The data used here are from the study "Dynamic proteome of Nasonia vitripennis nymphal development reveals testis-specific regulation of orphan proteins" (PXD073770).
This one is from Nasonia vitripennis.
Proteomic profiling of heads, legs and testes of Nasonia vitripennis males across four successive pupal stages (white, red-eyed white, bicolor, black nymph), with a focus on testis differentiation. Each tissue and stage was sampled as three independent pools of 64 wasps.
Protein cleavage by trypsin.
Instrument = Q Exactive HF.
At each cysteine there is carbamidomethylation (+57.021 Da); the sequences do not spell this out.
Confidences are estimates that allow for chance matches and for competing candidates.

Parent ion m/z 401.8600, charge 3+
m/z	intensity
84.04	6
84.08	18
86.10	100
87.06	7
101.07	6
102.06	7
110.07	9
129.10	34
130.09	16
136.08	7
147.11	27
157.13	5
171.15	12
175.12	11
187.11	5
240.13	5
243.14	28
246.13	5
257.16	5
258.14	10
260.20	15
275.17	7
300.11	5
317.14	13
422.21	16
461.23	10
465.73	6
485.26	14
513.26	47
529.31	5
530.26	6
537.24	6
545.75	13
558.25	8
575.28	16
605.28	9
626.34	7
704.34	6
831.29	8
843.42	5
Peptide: ICSHESTELK (99%)
Chemical formula: C49H82N14O19S; Precursor mass error: -1.6 ppm; Bonds covered: 5 of 9; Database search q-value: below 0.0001; Source protein: S-formylglutathione hydrolase (A0A7M7Q0H1); Species: Nasonia vitripennis; Precursor neutral mass: 1202.558 Da; Order not shown by the fragments: H4-E8
Annotation: 147.11 [y1], 260.20 [y2], 843.42 [y7], 422.21 [y7²⁺], 465.73 [y8²⁺], 545.75 [y9²⁺], 129.10 [y1-H2O], 130.09 [y1-NH3], 537.24 [y9-NH3²⁺], 246.13 [a2], 84.04 [imm. E-H2O], 84.08 [imm. K-NH3], 86.10 [imm. L/I], 102.06 [imm. E], 110.07 [imm. H]
Another precursor seems to contribute: CRPVLNGEQK/3 at m/z 400.88, with 275.17 [y2], 317.14 [b2], 461.23 [y4], 513.26 [b4], 575.28 [y5], 626.34 [b5]